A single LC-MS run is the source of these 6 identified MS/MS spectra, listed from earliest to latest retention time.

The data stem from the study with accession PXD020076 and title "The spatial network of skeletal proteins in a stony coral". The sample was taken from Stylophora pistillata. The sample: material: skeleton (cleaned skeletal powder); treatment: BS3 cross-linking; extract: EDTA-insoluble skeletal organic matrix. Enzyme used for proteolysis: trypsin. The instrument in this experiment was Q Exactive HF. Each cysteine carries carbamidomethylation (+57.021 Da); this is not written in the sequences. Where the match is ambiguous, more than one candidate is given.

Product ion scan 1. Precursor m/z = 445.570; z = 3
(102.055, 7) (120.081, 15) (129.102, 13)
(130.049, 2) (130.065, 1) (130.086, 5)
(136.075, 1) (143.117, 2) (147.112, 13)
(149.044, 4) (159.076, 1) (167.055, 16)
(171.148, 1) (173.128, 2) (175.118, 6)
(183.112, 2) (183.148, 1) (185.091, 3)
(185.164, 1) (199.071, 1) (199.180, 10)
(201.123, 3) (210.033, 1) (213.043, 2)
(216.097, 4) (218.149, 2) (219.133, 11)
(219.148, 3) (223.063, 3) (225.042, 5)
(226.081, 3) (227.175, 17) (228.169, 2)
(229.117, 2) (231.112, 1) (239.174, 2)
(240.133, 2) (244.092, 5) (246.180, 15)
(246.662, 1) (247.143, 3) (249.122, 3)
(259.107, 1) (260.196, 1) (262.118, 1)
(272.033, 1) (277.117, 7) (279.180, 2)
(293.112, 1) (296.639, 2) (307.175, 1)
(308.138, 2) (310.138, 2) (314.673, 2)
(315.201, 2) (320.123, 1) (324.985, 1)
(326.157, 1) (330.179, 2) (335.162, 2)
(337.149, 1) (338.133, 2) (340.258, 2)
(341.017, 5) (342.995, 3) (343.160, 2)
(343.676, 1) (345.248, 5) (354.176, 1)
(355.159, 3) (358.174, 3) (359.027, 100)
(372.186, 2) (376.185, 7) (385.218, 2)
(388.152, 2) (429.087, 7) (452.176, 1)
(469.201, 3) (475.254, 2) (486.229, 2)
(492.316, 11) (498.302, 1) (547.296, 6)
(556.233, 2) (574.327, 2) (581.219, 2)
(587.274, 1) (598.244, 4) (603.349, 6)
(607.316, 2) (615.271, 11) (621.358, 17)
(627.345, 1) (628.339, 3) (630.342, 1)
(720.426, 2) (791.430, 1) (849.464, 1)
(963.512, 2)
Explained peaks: [(147.112, "y1"), (246.180, "y2"), (345.248, "y3"), (173.128, "y3^2"), (492.316, "y4"), (246.662, "y4^2"), (621.358, "y5"), (720.426, "y6"), (849.464, "y7"), (963.512, "y8"), (244.092, "b2"), (372.186, "b3"), (486.229, "b4"), (615.271, "b5"), (308.138, "b5^2"), (129.102, "y1-18"), (130.086, "y1-17"), (228.169, "y2-18"), (603.349, "y5-18"), (226.081, "b2-18"), (354.176, "b3-18"), (355.159, "b3-17"), (469.201, "b4-17"), (598.244, "b5-17"), (216.097, "a2"), (587.274, "a5"), (343.160, "internal NEV"), (358.174, "internal VEF-18"), (376.185, "internal VEF"), (475.254, "internal VEFV"), (102.055, "E immonium"), (120.081, "F immonium")]
Proposed sequence: NEKNEVEFVVK
Estimated probability: 0.99
Backbone bonds with an ion: 9 of 10

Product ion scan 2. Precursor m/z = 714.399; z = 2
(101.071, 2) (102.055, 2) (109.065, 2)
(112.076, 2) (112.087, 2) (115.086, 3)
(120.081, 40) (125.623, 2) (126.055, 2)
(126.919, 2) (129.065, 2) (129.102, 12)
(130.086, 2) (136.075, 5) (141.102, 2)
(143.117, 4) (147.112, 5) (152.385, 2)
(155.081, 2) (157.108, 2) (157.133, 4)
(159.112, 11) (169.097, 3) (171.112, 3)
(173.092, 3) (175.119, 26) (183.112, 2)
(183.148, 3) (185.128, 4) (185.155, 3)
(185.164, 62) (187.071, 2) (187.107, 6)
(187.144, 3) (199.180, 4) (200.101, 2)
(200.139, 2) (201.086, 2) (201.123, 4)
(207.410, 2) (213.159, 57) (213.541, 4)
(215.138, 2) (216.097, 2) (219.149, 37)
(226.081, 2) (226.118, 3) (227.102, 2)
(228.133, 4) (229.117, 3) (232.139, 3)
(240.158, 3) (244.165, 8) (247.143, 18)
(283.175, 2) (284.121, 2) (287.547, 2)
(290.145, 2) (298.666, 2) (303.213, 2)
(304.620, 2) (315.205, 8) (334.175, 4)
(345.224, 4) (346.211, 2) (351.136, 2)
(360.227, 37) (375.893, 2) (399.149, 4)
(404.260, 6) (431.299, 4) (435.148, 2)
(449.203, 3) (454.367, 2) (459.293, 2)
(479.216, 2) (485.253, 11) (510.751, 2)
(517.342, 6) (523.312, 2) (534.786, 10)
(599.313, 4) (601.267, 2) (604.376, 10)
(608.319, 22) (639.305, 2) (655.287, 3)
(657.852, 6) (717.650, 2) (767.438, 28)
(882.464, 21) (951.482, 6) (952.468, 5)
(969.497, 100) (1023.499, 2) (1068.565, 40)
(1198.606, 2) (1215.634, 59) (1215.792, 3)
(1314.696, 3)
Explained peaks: [(175.119, "y1"), (303.213, "y2"), (404.260, "y3"), (517.342, "y4"), (604.376, "y5"), (767.438, "y6"), (882.464, "y7"), (969.497, "y8"), (485.253, "y8^2"), (1068.565, "y9"), (534.786, "y9^2"), (1215.634, "y10"), (608.319, "y10^2"), (1314.696, "y11"), (657.852, "y11^2"), (213.159, "b2"), (360.227, "b3"), (459.293, "b4"), (157.108, "y1-18"), (951.482, "y8-18"), (952.468, "y8-17"), (1198.606, "y10-17"), (599.313, "y10-18^2"), (185.164, "a2"), (431.299, "a4"), (159.112, "internal VS-28"), (169.097, "internal VS-18"), (183.112, "internal SI-18"), (187.107, "internal VS"), (187.144, "internal IT-28"), (201.123, "internal SI"), (215.138, "internal IT"), (219.149, "internal VF-28"), (247.143, "internal VF"), (334.175, "internal FVS"), (346.211, "internal VFV"), (449.203, "internal FVSD"), (479.216, "internal DYSI"), (112.087, "R-17 immonium"), (120.081, "F immonium"), (136.075, "Y immonium")]
Proposed sequence: LVFVSDYSITKR
Estimated probability: 0.99
Backbone bonds with an ion: 11 of 11

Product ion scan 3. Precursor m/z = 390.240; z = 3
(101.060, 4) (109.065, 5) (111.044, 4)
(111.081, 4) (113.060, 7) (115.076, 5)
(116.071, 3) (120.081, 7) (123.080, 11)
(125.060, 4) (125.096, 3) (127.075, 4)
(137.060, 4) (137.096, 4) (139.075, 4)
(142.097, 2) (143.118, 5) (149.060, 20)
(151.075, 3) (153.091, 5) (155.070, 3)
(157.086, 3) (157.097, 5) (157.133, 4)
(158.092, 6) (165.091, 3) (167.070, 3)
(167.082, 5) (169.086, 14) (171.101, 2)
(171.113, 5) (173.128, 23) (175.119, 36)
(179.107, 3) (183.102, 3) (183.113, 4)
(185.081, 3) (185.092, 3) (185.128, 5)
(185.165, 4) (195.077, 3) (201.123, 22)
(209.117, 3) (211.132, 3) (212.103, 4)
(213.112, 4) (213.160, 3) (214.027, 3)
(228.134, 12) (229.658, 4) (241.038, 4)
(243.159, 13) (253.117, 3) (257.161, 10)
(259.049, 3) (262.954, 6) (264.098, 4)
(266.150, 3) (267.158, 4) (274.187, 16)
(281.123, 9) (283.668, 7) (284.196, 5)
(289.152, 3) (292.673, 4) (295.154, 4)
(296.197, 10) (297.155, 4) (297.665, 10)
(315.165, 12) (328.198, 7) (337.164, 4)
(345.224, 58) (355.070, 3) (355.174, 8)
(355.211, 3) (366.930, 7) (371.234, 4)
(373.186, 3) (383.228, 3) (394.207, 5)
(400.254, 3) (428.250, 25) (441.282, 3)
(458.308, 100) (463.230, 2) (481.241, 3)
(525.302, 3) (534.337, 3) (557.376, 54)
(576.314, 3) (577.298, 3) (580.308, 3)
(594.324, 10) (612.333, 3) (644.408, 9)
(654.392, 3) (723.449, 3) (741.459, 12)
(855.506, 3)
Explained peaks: [(175.119, "y1"), (274.187, "y2"), (345.224, "y3"), (458.308, "y4"), (229.658, "y4^2"), (557.376, "y5"), (644.408, "y6"), (741.459, "y7"), (371.234, "y7^2"), (855.506, "y8"), (201.123, "b2"), (428.250, "b4"), (525.302, "b5"), (612.333, "b6"), (158.092, "y1-17"), (257.161, "y2-17"), (328.198, "y3-17"), (441.282, "y4-17"), (723.449, "y7-18"), (183.113, "b2-18"), (296.197, "b3-18"), (594.324, "b6-18"), (173.128, "a2"), (400.254, "a4"), (143.118, "internal AV-28"), (157.097, "internal PS-28"), (157.133, "internal LA-28"), (167.082, "internal PS-18"), (171.113, "internal AV"), (185.092, "internal PS"), (185.128, "internal LA"), (185.165, "internal VL-28"), (212.103, "internal NP"), (213.160, "internal VL"), (228.134, "internal IN"), (284.196, "internal VLA"), (297.155, "internal SIN-18"), (315.165, "internal SIN")]
Proposed sequence: LSINPSVLAVR
Estimated probability: 0.99
Backbone bonds with an ion: 9 of 10

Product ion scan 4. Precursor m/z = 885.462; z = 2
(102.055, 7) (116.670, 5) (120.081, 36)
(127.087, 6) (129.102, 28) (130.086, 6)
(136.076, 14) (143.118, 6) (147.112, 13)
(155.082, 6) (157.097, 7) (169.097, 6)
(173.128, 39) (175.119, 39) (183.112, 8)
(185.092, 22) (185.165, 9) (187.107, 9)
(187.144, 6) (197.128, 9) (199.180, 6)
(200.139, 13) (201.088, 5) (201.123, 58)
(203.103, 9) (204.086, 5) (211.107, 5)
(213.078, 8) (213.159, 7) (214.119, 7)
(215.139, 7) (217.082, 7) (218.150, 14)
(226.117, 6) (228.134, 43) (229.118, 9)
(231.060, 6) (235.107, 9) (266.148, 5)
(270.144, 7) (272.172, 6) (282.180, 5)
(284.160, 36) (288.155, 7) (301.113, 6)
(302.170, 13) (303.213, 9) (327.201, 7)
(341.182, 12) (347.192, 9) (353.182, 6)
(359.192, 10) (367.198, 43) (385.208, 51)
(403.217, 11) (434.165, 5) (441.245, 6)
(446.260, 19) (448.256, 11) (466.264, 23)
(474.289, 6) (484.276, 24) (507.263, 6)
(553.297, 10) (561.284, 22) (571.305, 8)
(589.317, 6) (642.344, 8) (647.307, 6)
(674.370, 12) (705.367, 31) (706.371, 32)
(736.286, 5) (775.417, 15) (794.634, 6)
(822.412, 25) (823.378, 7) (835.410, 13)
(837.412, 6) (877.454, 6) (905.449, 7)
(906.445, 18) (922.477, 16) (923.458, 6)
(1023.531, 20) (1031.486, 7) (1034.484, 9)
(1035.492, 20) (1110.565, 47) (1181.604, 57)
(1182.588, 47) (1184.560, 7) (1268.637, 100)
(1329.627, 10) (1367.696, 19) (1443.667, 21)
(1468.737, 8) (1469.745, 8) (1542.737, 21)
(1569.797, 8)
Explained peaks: [(147.112, "y1"), (218.150, "y2"), (347.192, "y3"), (446.260, "y4"), (561.284, "y5"), (674.370, "y6"), (775.417, "y7"), (922.477, "y8"), (1023.531, "y9"), (1110.565, "y10"), (1181.604, "y11"), (1268.637, "y12"), (1367.696, "y13"), (1468.737, "y14"), (1569.797, "y15"), (201.123, "b2"), (302.170, "b3"), (403.217, "b4"), (589.317, "b6"), (129.102, "y1-18"), (130.086, "y1-17"), (200.139, "y2-18"), (905.449, "y8-17"), (183.112, "b2-18"), (284.160, "b3-18"), (385.208, "b4-18"), (484.276, "b5-18"), (571.305, "b6-18"), (642.344, "b7-18"), (173.128, "a2"), (169.097, "internal VS-18"), (185.092, "internal TT-18"), (187.107, "internal VS"), (187.144, "internal LT-28"), (197.128, "internal LT-18"), (201.088, "internal EA"), (203.103, "internal TT"), (215.139, "internal LT"), (229.118, "internal LD"), (270.144, "internal TVS-18"), (288.155, "internal TVS"), (359.192, "internal TVSA"), (102.055, "E immonium"), (120.081, "F immonium"), (1469.745, "y14+i")]
Proposed sequence: SLTTVSASTFTLDVEAK
Estimated probability: 0.99
Backbone bonds with an ion: 15 of 16

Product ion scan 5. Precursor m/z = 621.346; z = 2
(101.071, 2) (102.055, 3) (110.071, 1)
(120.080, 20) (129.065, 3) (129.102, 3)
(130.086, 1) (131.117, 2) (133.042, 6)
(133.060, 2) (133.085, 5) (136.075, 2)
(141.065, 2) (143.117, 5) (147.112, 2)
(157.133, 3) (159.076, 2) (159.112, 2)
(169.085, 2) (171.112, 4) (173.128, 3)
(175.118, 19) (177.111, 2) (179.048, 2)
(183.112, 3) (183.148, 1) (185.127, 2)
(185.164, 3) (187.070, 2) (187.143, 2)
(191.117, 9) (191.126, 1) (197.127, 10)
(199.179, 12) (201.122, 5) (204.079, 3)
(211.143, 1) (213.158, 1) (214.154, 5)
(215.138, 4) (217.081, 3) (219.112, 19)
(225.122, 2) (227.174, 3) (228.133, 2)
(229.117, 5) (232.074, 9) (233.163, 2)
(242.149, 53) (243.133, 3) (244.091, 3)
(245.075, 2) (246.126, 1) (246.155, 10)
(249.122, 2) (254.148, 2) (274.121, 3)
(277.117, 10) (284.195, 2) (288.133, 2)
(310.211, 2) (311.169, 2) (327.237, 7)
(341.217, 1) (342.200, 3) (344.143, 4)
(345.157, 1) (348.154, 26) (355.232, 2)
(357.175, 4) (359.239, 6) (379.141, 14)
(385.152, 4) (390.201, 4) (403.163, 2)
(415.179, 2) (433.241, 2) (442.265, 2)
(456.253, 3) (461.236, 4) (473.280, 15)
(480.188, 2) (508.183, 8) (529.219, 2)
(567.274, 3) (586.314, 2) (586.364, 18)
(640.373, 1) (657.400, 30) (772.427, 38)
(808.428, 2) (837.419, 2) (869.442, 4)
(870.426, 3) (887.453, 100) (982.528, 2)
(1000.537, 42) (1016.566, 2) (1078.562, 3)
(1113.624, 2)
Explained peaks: [(175.118, "y1"), (246.155, "y2"), (359.239, "y3"), (473.280, "y4"), (586.364, "y5"), (657.400, "y6"), (772.427, "y7"), (887.453, "y8"), (1000.537, "y9"), (1113.624, "y10"), (129.065, "b2"), (242.149, "b3"), (355.232, "b4"), (456.253, "y4-17"), (640.373, "y6-17"), (869.442, "y8-18"), (870.426, "y8-17"), (982.528, "y9-18"), (567.274, "b6-18"), (101.071, "a2"), (214.154, "a3"), (327.237, "a4"), (143.117, "internal GL-28"), (157.133, "internal AL-28"), (159.076, "internal DA-28"), (171.112, "internal GL"), (185.127, "internal AL"), (187.070, "internal DA"), (199.179, "internal LL-28"), (201.122, "internal LD-28"), (227.174, "internal LL"), (228.133, "internal LN"), (229.117, "internal LD"), (284.195, "internal GLL"), (341.217, "internal LNL"), (342.200, "internal LLD"), (344.143, "internal LDD"), (415.179, "internal LDDA")]
Proposed sequence: AGLLDDALNLAR
Estimated probability: 0.99
Backbone bonds with an ion: 10 of 11

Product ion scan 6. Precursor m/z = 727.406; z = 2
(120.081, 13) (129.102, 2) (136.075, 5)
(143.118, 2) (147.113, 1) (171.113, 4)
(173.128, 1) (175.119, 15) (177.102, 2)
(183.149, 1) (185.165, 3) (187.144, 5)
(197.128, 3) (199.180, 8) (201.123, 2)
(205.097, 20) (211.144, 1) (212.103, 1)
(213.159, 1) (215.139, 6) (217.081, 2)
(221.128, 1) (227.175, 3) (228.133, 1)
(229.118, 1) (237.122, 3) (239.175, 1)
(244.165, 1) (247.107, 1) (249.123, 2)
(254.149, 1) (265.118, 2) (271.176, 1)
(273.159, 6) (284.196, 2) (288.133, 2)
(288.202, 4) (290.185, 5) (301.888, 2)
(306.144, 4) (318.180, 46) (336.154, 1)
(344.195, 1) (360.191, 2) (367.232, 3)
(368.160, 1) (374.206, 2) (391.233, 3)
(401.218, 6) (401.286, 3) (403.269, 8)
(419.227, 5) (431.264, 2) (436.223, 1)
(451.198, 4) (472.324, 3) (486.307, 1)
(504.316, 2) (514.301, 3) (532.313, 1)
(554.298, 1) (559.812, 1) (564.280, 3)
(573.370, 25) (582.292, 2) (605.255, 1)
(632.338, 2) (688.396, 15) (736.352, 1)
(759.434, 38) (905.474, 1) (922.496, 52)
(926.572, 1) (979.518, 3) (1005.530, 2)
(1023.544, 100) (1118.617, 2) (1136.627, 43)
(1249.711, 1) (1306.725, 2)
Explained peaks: [(175.119, "y1"), (288.202, "y2"), (401.286, "y3"), (472.324, "y4"), (573.370, "y5"), (688.396, "y6"), (759.434, "y7"), (922.496, "y8"), (1023.544, "y9"), (1136.627, "y10"), (1249.711, "y11"), (1306.725, "y12"), (205.097, "b2"), (318.180, "b3"), (431.264, "b4"), (532.313, "b5"), (271.176, "y2-17"), (905.474, "y8-17"), (1005.530, "y9-18"), (1118.617, "y10-18"), (559.812, "y10-18^2"), (514.301, "b5-18"), (177.102, "a2"), (290.185, "a3"), (403.269, "a4"), (504.316, "a5"), (143.118, "internal GI-28"), (171.113, "internal GI"), (187.144, "internal IT-28"), (197.128, "internal IT-18"), (199.180, "internal II-28"), (215.139, "internal IT"), (217.081, "internal DT"), (227.175, "internal II"), (237.122, "internal TY-28"), (247.107, "internal TY-18"), (265.118, "internal TY"), (284.196, "internal GII"), (336.154, "internal TYA"), (120.081, "F immonium"), (136.075, "Y immonium")]
Proposed sequence: FGIITYADTAIIR
Estimated probability: 0.99
Backbone bonds with an ion: 12 of 12